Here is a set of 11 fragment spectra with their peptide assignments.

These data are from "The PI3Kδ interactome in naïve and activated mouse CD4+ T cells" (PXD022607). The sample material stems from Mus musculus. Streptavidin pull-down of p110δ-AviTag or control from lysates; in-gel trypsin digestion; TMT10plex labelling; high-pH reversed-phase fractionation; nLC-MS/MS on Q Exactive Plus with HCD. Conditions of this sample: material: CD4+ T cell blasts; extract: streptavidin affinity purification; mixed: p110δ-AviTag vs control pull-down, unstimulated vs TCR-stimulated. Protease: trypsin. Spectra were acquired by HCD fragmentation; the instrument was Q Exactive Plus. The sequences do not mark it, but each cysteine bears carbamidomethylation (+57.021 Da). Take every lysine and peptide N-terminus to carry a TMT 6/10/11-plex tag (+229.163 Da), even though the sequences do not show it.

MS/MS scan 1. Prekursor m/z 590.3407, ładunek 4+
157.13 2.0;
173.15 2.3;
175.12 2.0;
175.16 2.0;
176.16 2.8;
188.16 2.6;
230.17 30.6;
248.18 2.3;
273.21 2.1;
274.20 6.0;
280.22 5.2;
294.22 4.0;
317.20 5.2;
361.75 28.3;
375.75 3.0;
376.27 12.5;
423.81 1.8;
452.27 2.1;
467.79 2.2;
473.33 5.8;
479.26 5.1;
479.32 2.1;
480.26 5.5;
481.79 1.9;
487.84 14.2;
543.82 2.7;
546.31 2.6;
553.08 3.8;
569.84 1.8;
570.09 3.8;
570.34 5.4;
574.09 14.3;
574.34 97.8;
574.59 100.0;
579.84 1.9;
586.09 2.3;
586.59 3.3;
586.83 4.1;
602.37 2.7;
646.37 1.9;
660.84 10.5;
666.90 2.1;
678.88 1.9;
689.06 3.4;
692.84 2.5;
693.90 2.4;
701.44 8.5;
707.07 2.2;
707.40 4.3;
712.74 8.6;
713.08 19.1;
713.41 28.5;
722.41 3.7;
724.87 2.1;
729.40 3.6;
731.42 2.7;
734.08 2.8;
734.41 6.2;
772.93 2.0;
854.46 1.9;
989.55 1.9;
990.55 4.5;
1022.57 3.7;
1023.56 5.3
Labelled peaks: 376.27 -> y1; 423.81 -> y3++; 487.84 -> y4++; 602.37 -> y6++; 666.90 -> y7++; 731.42 -> y8++; 294.22 -> b1++; 375.75 -> b2++; 692.84 -> b7++; 479.32 -> y4-NH3++; 722.41 -> y8-H2O++; 574.34 -> precursor-CH4SO++++; 586.09 -> precursor-NH3++++; 230.17 -> whole tag; 574.59 -> precursor-CH4SO++++ M+1
Peptide call: KYM[Oxidation]EENDQLKK (good)
Calculated mass: 2357.3436 Da; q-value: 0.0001; Protein: B-cell receptor-associated protein 31 (Bcap31, Q61335)

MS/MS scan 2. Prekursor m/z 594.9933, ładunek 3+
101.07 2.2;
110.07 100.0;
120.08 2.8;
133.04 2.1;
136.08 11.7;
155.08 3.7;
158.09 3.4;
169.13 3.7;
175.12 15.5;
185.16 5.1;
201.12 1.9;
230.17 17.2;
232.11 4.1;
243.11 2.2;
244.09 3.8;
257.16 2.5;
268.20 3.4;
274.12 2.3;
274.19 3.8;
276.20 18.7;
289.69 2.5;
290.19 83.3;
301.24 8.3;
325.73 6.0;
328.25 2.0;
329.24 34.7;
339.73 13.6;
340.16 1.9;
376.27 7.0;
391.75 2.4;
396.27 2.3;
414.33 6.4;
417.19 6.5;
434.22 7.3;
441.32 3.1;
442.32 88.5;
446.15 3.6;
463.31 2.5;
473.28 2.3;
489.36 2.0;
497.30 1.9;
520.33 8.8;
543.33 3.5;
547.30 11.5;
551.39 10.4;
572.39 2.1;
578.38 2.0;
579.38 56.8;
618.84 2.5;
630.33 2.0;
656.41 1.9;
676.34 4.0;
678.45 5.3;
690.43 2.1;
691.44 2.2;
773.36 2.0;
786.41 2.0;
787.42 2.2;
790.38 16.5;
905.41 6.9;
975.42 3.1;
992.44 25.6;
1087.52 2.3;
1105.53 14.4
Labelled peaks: 175.12 -> y1; 274.19 -> y2; 434.22 -> y3; 547.30 -> y4; 676.34 -> y5; 790.38 -> y6; 905.41 -> y7; 992.44 -> y8; 1105.53 -> y9; 329.24 -> b1; 442.32 -> b2; 579.38 -> b3; 290.19 -> b3++; 678.45 -> b4; 339.73 -> b4++; 396.27 -> b5++; 497.30 -> b7++; 618.84 -> b9++; 158.09 -> y1-NH3; 257.16 -> y2-NH3; 417.19 -> y3-NH3; 773.36 -> y6-NH3; 975.42 -> y8-NH3; 1087.52 -> y9-H2O; 301.24 -> a1; 414.33 -> a2; 551.39 -> a3; 201.12 -> int(LS); 244.09 -> int(NE); 274.12 -> int(LC); 446.15 -> int(SDNE); 110.07 -> immonium H; 133.04 -> immonium C(cam); 230.17 -> whole tag
Peptide call: VIHVLSDNELCVR (firm)
Calculated mass: 1781.9661 Da; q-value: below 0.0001; Protein: DnaJ heat shock protein family (Hsp40) member C13 (Dnajc13, D4AFX7)

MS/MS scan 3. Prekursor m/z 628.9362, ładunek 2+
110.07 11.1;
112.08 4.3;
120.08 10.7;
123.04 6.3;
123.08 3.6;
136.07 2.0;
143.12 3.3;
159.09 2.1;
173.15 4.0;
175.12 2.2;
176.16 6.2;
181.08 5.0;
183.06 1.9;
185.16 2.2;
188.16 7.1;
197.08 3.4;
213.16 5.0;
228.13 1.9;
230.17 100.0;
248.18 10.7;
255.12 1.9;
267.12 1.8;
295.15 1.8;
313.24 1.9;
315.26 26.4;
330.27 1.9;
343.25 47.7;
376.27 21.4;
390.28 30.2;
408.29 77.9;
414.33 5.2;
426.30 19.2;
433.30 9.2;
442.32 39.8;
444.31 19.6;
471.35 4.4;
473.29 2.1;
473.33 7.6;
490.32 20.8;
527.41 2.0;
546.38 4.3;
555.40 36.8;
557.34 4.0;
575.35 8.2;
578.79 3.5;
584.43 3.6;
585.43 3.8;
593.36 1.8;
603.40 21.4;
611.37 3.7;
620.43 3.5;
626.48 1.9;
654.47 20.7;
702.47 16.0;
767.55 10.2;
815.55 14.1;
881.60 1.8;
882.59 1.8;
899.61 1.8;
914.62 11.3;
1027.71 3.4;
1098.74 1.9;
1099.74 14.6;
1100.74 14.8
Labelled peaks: 376.27 -> y1; 490.32 -> y2; 603.40 -> y3; 702.47 -> y4; 815.55 -> y5; 914.62 -> y6; 343.25 -> b1; 442.32 -> b2; 555.40 -> b3; 654.47 -> b4; 767.55 -> b5; 881.60 -> b6; 473.29 -> y2-NH3; 315.26 -> a1; 414.33 -> a2; 527.41 -> a3; 626.48 -> a4; 620.43 -> precursor-NH3++; 185.16 -> int(VL-CO); 213.16 -> int(VL); 228.13 -> int(LN); 230.17 -> whole tag
Peptide call: LVLVLNK (firm)
Calculated mass: 1255.8633 Da; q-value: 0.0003

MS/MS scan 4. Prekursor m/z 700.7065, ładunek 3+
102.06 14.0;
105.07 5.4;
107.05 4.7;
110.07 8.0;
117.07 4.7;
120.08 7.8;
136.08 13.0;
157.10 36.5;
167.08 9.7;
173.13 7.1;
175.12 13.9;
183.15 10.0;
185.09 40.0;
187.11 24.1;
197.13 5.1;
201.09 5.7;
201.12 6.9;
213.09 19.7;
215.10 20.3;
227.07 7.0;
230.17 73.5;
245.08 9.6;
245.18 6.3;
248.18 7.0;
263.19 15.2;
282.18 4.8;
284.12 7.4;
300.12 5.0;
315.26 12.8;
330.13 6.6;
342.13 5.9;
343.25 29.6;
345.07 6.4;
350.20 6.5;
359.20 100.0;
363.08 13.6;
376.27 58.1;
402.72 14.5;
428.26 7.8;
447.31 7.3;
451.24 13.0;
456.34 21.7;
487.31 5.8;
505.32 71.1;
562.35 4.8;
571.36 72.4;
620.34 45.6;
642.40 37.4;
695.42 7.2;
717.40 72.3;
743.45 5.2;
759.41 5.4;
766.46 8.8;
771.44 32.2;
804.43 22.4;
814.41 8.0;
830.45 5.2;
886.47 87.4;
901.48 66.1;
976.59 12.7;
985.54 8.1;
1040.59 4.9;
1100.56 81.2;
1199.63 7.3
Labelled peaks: 376.27 -> y1; 505.32 -> y2; 620.34 -> y3; 717.40 -> y4; 359.20 -> y4++; 804.43 -> y5; 402.72 -> y5++; 901.48 -> y6; 451.24 -> y6++; 343.25 -> b1; 456.34 -> b2; 571.36 -> b3; 642.40 -> b4; 771.44 -> b5; 886.47 -> b6; 985.54 -> b7; 1100.56 -> b8; 1199.63 -> b9; 487.31 -> y2-H2O; 350.20 -> y4-H2O++; 315.26 -> a1; 743.45 -> a5; 157.10 -> int(PS-CO); 167.08 -> int(PS-H2O); 185.09 -> int(PS); 187.11 -> int(DV-CO); 197.13 -> int(VP); 201.09 -> int(AE); 213.09 -> int(PD); 215.10 -> int(DV); 227.07 -> int(ED-H2O); 245.08 -> int(ED); 300.12 -> int(SPD); 330.13 -> int(DVD); 342.13 -> int(PDE); 102.06 -> immonium E; 230.17 -> whole tag
Peptide call: LLDAEDVDVPSPDEK (firm)
Calculated mass: 2099.1040 Da; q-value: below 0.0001; Protein: Microtubule-actin cross-linking factor 1, isoforms 1/2/3/4 (Macf1, Q9QXZ0)

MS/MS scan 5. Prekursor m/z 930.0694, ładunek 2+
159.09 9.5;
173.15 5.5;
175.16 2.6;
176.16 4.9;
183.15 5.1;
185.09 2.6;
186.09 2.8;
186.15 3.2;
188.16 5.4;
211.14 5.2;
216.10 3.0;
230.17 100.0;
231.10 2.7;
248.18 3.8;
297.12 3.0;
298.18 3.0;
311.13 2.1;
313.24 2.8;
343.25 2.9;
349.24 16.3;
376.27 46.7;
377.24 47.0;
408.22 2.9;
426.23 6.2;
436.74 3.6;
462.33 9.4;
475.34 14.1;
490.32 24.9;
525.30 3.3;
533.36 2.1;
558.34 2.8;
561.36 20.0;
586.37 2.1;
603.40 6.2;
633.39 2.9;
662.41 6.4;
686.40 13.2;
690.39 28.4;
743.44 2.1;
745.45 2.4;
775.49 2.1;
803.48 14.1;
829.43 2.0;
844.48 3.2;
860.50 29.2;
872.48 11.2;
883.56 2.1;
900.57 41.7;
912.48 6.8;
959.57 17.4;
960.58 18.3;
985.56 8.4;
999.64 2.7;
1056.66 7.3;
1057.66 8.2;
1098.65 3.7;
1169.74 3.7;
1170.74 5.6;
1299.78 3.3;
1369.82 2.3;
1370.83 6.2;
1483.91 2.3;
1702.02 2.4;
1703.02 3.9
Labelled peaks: 376.27 -> y1; 475.34 -> y2; 603.40 -> y3; 900.57 -> y6; 999.64 -> y7; 1056.66 -> y8; 1169.74 -> y9; 1369.82 -> y11; 377.24 -> b1; 490.32 -> b2; 561.36 -> b3; 690.39 -> b4; 803.48 -> b5; 860.50 -> b6; 959.57 -> b7; 586.37 -> y3-NH3; 349.24 -> a1; 462.33 -> a2; 533.36 -> a3; 662.41 -> a4; 775.49 -> a5; 183.15 -> int(PL-CO); 211.14 -> int(PL); 216.10 -> int(SQ); 298.18 -> int(PLS); 426.23 -> int(PLSQ); 525.30 -> int(PLSQV); 230.17 -> whole tag; 960.58 -> b7 M+1; 1057.66 -> y8 M+1
Peptide call: FIAELGVPLSQVK (firm)
Calculated mass: 1858.1334 Da; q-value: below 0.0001; Protein: Transcriptional regulator Kaiso (Zbtb33, Q8BN78)

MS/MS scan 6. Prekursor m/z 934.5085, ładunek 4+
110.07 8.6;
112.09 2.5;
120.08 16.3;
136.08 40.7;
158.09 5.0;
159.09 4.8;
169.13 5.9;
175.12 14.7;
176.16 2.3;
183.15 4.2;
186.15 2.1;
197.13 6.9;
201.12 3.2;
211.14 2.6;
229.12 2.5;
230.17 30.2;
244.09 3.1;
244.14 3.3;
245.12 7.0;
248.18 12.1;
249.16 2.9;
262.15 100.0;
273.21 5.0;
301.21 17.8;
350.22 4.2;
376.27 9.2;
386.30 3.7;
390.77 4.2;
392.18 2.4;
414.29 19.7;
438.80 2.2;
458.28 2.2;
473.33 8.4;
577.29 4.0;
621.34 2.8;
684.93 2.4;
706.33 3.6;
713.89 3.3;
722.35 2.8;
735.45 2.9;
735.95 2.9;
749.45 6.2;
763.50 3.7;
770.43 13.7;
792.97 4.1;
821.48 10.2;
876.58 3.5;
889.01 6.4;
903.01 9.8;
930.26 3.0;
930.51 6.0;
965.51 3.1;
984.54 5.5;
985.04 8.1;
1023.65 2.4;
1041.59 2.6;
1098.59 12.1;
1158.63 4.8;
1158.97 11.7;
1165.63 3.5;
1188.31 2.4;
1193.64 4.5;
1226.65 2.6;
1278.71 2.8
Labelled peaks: 175.12 -> y1; 262.15 -> y2; 577.29 -> y5; 706.33 -> y6; 1226.65 -> y8; 713.89 -> y10++; 770.43 -> y11++; 301.21 -> b1; 414.29 -> b2; 390.77 -> b5++; 684.93 -> b10++; 749.45 -> b11++; 792.97 -> b12++; 821.48 -> b13++; 903.01 -> b14++; 984.54 -> b15++; 1098.59 -> b17++; 1158.63 -> b26+++; 158.09 -> y1-NH3; 244.14 -> y2-H2O; 245.12 -> y2-NH3; 763.50 -> b5-NH3; 876.58 -> b6-NH3; 438.80 -> b6-NH3++; 1023.65 -> b7-NH3; 273.21 -> a1; 386.30 -> a2; 930.26 -> precursor-NH3++++; 183.15 -> int(IP-CO); 201.12 -> int(IS); 211.14 -> int(IP); 229.12 -> int(LD); 244.09 -> int(NE); 392.18 -> int(YLD); 112.09 -> immonium R-NH3; 120.08 -> immonium F; 136.08 -> immonium Y; 230.17 -> whole tag; 930.51 -> precursor-NH3++++ M+1; 985.04 -> b15++ M+1; 1158.97 -> b26+++ M+1
Peptide call: AIPIRLFLTNESGYYLDISLYKEVTDSR (firm)
Calculated mass: 3734.0337 Da; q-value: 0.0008; Protein: Acetyl-CoA carboxylase 1 (Acaca, Q5SWU9)

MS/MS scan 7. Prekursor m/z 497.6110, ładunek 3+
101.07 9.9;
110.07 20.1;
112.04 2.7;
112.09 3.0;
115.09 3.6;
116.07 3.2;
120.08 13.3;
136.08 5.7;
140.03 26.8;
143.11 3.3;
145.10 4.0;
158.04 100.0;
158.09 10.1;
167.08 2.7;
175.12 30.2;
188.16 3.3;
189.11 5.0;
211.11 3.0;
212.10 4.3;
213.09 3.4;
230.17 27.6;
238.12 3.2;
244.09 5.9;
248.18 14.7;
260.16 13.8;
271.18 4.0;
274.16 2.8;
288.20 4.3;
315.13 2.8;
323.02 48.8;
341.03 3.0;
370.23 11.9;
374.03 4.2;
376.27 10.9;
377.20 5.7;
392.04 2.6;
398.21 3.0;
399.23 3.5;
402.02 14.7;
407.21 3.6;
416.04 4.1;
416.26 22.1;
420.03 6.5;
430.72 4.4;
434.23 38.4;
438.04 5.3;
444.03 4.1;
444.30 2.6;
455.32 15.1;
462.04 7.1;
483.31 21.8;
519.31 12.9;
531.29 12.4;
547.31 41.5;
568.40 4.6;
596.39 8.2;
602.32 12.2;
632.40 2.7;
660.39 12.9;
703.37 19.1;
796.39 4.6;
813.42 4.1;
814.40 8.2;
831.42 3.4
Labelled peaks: 175.12 -> y1; 288.20 -> y2; 416.26 -> y3; 531.29 -> y4; 602.32 -> y5; 703.37 -> y6; 831.42 -> y7; 377.20 -> b1; 434.23 -> b2; 547.31 -> b3; 660.39 -> b4; 158.09 -> y1-NH3; 271.18 -> y2-NH3; 399.23 -> y3-NH3; 813.42 -> y7-H2O; 814.40 -> y7-NH3; 407.21 -> y7-H2O++; 370.23 -> b2-CH4SO; 483.31 -> b3-CH4SO; 596.39 -> b4-CH4SO; 519.31 -> a3; 632.40 -> a4; 315.13 -> int(ADQ); 101.07 -> immonium Q; 112.09 -> immonium R-NH3; 230.17 -> whole tag
Peptide call: M[Oxidation]GLIQTADQLR (firm)
Calculated mass: 1489.8126 Da; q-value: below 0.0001; Protein: Tyrosine-protein phosphatase non-receptor type 1 (Ptpn1, P35821)

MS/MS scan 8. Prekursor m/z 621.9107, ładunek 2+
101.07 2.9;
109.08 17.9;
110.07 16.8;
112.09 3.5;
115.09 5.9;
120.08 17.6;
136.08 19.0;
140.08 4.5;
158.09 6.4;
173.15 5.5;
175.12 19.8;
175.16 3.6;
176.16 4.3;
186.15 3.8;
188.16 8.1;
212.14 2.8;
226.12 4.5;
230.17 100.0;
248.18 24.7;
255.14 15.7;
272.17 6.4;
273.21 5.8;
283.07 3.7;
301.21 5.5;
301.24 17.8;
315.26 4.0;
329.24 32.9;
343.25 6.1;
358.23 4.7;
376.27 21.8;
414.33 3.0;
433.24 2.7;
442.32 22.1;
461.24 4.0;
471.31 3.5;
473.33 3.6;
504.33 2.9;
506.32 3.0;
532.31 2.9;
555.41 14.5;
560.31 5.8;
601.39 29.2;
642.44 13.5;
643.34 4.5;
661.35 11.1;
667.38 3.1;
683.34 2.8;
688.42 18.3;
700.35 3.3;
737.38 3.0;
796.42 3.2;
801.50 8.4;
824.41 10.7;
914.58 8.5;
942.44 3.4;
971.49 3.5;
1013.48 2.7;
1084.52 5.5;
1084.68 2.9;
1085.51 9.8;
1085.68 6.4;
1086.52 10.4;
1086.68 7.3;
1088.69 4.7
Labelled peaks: 376.27 -> y1; 504.33 -> y2; 601.39 -> y3; 688.42 -> y4; 801.50 -> y5; 914.58 -> y6; 329.24 -> b1; 442.32 -> b2; 555.41 -> b3; 642.44 -> b4; 301.24 -> a1; 414.33 -> a2; 101.07 -> immonium Q; 230.17 -> whole tag
Peptide call: VILSPQK (firm)
Calculated mass: 1241.8113 Da; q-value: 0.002; Protein: Vacuolar protein sorting-associated protein 33B (Vps33b, P59016)

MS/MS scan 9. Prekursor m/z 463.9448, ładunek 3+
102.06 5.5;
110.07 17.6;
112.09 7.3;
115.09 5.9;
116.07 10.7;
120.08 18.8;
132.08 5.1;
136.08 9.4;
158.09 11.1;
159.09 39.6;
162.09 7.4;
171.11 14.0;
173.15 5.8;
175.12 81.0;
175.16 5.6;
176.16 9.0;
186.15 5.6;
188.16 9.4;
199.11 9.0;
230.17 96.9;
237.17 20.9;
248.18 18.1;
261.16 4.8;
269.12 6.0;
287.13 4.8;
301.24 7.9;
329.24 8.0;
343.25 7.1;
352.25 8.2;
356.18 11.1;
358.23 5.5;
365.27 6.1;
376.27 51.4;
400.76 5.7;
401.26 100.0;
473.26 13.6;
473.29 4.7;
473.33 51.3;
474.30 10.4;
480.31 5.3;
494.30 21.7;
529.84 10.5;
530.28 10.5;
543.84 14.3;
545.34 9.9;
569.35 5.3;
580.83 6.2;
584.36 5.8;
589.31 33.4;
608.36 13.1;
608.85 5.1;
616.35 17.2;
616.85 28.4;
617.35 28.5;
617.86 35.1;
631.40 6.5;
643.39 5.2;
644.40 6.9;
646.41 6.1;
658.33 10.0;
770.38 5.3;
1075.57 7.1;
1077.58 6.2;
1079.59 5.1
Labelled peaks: 175.12 -> y1; 589.31 -> y4; 329.24 -> b1; 401.26 -> b3++; 494.30 -> b4++; 543.84 -> b5++; 608.36 -> b6++; 158.09 -> y1-NH3; 287.13 -> y2-NH3; 301.24 -> a1; 102.06 -> immonium E; 112.09 -> immonium R-NH3; 159.09 -> immonium W; 230.17 -> whole tag
Peptide call: VKDWVER (firm)
Calculated mass: 1388.8182 Da; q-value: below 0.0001; Protein: Acetyl-CoA carboxylase 1 (Acaca, Q5SWU9)

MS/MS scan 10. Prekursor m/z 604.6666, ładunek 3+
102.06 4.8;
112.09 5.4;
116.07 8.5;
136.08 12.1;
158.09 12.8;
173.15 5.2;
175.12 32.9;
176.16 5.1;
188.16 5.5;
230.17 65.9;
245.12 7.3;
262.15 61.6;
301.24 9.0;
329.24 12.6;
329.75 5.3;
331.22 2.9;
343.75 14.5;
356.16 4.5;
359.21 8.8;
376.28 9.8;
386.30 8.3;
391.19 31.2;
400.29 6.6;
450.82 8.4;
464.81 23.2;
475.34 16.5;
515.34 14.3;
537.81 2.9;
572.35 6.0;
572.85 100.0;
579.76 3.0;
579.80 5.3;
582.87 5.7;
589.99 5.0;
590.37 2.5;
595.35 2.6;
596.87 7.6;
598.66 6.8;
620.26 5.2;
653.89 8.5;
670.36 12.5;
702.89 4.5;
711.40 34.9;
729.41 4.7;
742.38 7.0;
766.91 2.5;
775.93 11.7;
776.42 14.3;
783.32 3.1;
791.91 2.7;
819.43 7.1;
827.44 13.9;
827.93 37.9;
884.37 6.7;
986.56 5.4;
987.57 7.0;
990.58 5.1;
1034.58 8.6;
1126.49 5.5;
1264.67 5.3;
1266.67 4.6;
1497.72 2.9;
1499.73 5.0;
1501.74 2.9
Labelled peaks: 175.12 -> y1; 262.15 -> y2; 391.19 -> y3; 620.26 -> y5; 783.32 -> y6; 884.37 -> y7; 1126.49 -> y9; 742.38 -> y10++; 329.24 -> b1; 343.75 -> b2++; 400.29 -> b3++; 464.81 -> b4++; 515.34 -> b5++; 596.87 -> b6++; 653.89 -> b7++; 711.40 -> b8++; 775.93 -> b9++; 158.09 -> y1-NH3; 245.12 -> y2-NH3; 702.89 -> b8-NH3++; 766.91 -> b9-H2O++; 301.24 -> a1; 598.66 -> precursor-H2O+++; 102.06 -> immonium E; 112.09 -> immonium R-NH3; 136.08 -> immonium Y; 230.17 -> whole tag; 776.42 -> b9++ M+1
Peptide call: VKLETYNDESR (firm)
Calculated mass: 1810.9831 Da; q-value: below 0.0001; Protein: Replication protein A 70 kDa DNA-binding subunit (Rpa1, Q8VEE4)

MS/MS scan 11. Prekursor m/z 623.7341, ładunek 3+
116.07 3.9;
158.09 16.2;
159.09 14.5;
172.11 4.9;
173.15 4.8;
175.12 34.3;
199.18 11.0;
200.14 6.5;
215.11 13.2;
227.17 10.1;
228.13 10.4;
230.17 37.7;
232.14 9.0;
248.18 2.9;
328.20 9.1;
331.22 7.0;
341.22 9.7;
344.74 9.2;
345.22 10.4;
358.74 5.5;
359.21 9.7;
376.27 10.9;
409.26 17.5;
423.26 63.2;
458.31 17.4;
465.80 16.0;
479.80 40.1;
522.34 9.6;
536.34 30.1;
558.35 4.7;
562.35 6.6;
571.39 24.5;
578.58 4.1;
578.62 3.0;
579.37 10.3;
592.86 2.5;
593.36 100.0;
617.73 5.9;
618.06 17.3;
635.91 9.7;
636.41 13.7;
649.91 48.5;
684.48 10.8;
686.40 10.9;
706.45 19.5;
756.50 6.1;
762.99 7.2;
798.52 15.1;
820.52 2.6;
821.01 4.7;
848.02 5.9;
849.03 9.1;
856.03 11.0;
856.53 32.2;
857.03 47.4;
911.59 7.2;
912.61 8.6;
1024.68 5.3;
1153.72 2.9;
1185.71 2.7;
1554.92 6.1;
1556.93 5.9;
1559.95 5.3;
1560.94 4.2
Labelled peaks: 175.12 -> y1; 232.14 -> y2; 345.22 -> y3; 458.31 -> y4; 571.39 -> y5; 684.48 -> y6; 798.52 -> y7; 911.59 -> y8; 1024.68 -> y9; 1153.72 -> y10; 359.21 -> b1; 358.74 -> b2++; 423.26 -> b3++; 479.80 -> b4++; 536.34 -> b5++; 1185.71 -> b6; 593.36 -> b6++; 649.91 -> b7++; 706.45 -> b8++; 762.99 -> b9++; 158.09 -> y1-NH3; 215.11 -> y2-NH3; 328.20 -> y3-NH3; 331.22 -> a1; 617.73 -> precursor-H2O+++; 618.06 -> precursor-NH3+++; 199.18 -> int(LL-CO); 200.14 -> int(LN-CO); 227.17 -> int(LL); 228.13 -> int(LN); 341.22 -> int(LLN); 230.17 -> whole tag
Peptide call: EKELLNIILLGR (firm)
Calculated mass: 1868.1865 Da; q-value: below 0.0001; Protein: GTPase IMAP family member 8 (Gimap8, Q75N62)